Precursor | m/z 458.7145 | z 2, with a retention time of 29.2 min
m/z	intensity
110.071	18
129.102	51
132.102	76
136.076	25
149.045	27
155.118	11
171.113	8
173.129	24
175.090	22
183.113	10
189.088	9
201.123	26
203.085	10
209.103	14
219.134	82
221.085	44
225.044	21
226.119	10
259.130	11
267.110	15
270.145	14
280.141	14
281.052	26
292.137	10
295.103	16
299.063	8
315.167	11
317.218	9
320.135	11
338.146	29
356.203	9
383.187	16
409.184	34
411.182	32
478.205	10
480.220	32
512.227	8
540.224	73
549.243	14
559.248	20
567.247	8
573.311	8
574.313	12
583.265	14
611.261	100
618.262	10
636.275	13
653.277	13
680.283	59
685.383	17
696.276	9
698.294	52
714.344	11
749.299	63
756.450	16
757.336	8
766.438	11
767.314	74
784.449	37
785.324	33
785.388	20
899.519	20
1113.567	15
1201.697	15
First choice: MAAHEASSL
Certainty: firm
PTMs: none
Formula: C37H61N11O14S
Mass error: +2.6 ppm
Matched intensity: 54%
Cleavages seen: 6 of 8
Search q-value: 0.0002
Protein: Tyrosine-protein phosphatase non-receptor type 23 (PTPN23, Q9H3S7)
Position in protein: 363-371
Residues the ladder does not order: M1-A2, A3-H4
Identified fragments: immonium H at 110.071, y1 at 132.102, a2 at 175.090, y2-H2O at 201.123, b2 at 203.085, AH internal at 209.103, y2 at 219.134, HE internal at 267.110, AAH internal at 280.141, AHE-H2O internal at 320.135, AHE internal at 338.146, a4 at 383.187, AAHE internal at 409.184, b4 at 411.182, a5 at 512.227, b5 at 540.224, a6 at 583.265, b6 at 611.261, b7-H2O at 680.283, b7 at 698.294, y7 at 714.344, a8 at 757.336, b8-H2O at 767.314, b8 at 785.324

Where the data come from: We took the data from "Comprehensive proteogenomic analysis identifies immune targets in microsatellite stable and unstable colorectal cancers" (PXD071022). The sample was taken from Homo sapiens. Experimental condition: material: primary tumor tissue (large intestine); clinical group: colorectal adenocarcinoma; extract: HLA class I peptides (W6/32 immunoprecipitation). No digest: the peptides were measured without adding a protease. Instrument: Orbitrap Ascend.